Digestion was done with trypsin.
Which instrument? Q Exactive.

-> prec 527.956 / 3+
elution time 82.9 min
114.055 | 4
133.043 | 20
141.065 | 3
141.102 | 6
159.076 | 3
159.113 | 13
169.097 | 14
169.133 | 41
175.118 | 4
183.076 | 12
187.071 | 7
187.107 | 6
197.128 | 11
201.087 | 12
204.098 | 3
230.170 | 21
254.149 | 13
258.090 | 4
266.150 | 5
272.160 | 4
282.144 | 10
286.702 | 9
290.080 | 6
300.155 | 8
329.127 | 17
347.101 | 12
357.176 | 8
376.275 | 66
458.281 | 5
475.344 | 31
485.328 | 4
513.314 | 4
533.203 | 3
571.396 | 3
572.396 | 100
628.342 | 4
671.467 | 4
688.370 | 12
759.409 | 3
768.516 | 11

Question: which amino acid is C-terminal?
That is lysine (K).

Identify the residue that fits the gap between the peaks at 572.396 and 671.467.
The gap is 99.071, which matches valine (V), residue mass 99.068.

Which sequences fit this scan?
(ac)-ASVGEC(cam)PAPVPVK(tmt) (prob. 0.99)

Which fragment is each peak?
{"b1": 114.06, "imm C(cam)": 133.04, "int PA-28": 141.10, "int GE-28": 159.08, "int SV-28": 159.11, "int PA": 169.10, "int PV-28": 169.13, "b2-18": 183.08, "int GE": 187.07, "int SV": 187.11, "int PV": 197.13, "b2": 201.09, "tag ion": 230.17, "int C(cam)P": 258.09, "int PAP": 266.15, "a3": 272.16, "b3-18": 282.14, "y3(2+)": 286.70, "int EC(cam)": 290.08, "b3": 300.16, "int C(cam)PA": 329.13, "int GEC(cam)": 347.10, "b4": 357.18, "y1": 376.28, "y2": 475.34, "y3": 572.40, "y4": 671.47, "y5": 768.52}

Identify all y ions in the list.
y1, y2, y3, y4 and y5.

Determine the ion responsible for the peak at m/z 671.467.
Ion: y4. m/z: 671.467. Corresponds to the last 4 residues (VPVK), charge 1+.

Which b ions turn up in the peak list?
b1, b2, b3 and b4.

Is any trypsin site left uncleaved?
None were missed.